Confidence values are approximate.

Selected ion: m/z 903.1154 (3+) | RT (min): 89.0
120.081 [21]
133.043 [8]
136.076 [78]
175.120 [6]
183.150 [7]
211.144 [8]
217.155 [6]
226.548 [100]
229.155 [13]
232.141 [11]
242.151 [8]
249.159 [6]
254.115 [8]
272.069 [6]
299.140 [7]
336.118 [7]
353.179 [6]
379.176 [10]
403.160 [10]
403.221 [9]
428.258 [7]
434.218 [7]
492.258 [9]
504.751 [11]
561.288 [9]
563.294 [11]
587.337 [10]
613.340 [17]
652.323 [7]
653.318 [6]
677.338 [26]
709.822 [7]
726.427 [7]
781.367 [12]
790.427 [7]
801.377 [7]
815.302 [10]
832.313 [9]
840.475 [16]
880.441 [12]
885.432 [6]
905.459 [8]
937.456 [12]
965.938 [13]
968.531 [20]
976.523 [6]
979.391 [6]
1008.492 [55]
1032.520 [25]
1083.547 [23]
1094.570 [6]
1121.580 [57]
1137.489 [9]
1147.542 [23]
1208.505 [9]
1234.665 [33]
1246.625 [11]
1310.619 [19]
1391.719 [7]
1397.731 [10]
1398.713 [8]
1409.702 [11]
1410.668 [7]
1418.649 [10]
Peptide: IAQMAHEVGALLYYDGANLNAIM(+15.99)GR (prob. 0.99)
Modifications: oxidation on M23
Monoisotopic mass: 2706.3258 Da
Precursor mass error: -0.5 ppm
Share of listed intensity explained: 57%
Protein: Probable glycine dehydrogenase (decarboxylating) subunit 2 (gcvPB, A0ABX5QRC0)
Location: 223-247
Species: Fervidobacterium changbaicum
Residues whose order the peaks leave open: I1-H6, G16-N18
Peak annotations:
m/z 175.120: y1
m/z 232.141: y2
m/z 379.176: y3
m/z 492.258: y4
m/z 563.294: y5
m/z 677.338: y6
m/z 790.427: y7
m/z 1032.520: y10
m/z 1147.542: y11
m/z 1310.619: y12
m/z 652.323: b6
m/z 781.367: b7
m/z 880.441: b8
m/z 937.456: b9
m/z 1008.492: b10
m/z 504.751: b10(2+)
m/z 1121.580: b11
m/z 561.288: b11(2+)
m/z 1234.665: b12
m/z 1397.731: b13
m/z 613.340: y6-CH4SO
m/z 726.427: y7-CH4SO
m/z 840.475: y8-CH4SO
m/z 968.531: y10-CH4SO
m/z 1246.625: y12-CH4SO
m/z 905.459: y17-H2O(2+)
m/z 242.151: internal GAL
m/z 336.118: internal YDG
m/z 136.076: immonium Y

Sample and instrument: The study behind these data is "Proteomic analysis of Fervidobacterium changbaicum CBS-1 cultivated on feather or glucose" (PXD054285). Sample species: Fervidobacterium changbaicum. Conditions of this sample: strain: CBS-1; genome: CP026721. Digestion: trypsin. Mass spectrometer used: Orbitrap Exploris 480.